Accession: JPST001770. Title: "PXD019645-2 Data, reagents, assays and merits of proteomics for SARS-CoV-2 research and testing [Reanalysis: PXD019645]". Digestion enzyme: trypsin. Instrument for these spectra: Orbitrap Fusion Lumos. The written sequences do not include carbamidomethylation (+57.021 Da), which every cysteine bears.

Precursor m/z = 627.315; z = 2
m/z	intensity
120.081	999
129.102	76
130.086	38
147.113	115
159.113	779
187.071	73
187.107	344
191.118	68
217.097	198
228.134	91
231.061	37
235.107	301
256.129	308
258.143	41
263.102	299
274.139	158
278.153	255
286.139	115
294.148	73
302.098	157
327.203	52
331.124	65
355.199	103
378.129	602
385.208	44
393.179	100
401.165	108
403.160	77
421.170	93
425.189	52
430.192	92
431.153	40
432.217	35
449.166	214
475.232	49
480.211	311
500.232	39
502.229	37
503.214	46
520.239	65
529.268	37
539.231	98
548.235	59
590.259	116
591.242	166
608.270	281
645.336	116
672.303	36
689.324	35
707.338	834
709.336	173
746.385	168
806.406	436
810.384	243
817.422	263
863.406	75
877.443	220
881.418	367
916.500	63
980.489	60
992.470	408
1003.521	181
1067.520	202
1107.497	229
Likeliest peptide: SVSVATGLNM[+15.9949]MK, 0.55; or SVSVATGLNMM[+15.9949]K, 0.45
Peaks accounted for (first sequence): 159.113 (a2), 881.418 (y8), 187.107 (b2), 256.129 (b3-H2O), 817.422 (y8-CH4SO), 278.153 (y2), 810.384 (y7), 1067.520 (y10), 1003.521 (y10-CH4SO), 709.336 (y6), 746.385 (y7-CH4SO), 274.139 (b3), 645.336 (y6-CH4SO), 147.113 (y1), 355.199 (b4-H2O), 539.231 (y4), 129.102 (y1-H2O), 863.406 (y8-H2O), 980.489 (y9), 425.189 (y3), 475.232 (y4-CH4SO), 258.143 (int SVA), 130.086 (y1-NH3)